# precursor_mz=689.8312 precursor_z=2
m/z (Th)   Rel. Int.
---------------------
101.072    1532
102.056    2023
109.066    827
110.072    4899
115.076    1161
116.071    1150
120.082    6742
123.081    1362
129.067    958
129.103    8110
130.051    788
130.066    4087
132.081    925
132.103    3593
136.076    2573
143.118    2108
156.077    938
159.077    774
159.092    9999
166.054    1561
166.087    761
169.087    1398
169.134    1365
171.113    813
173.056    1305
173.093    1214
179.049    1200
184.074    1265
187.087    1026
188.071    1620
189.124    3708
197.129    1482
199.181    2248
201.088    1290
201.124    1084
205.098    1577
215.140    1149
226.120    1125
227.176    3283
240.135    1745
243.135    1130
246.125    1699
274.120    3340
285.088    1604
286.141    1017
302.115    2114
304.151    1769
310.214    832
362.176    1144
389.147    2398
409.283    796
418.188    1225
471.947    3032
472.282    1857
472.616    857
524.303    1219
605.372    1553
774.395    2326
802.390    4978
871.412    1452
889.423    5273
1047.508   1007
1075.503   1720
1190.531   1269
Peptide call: M(ox)NRPSSISWDGL
Certainty: very strong
PTMs: oxidation on M1; Molecular formula: C58H91N17O20S; Calculated mass: 1377.6347 Da; Precursor error: +9.5 ppm; Share of listed intensity explained: 32%; Cleavages seen: 6 of 11; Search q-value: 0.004; Source protein: Phosphatidylethanolamine-binding protein 1 (Pebp1, P70296); Protein positions: 47-58
Annotated peaks:
159.092	immonium W
889.423	b8
802.390	b7
189.124	y2
132.103	y1
389.147	int. SWD
774.395	a7
304.151	y3
1075.503	b9
871.412	b8-H2O
1190.531	b10
418.188	b3
286.141	y3-H2O
1047.508	a9
171.113	y2-H2O

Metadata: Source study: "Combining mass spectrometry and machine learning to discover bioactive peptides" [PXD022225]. Sample from Mus musculus. Sample preparation did not include digestion with a protease. The data were collected using HCD fragmentation.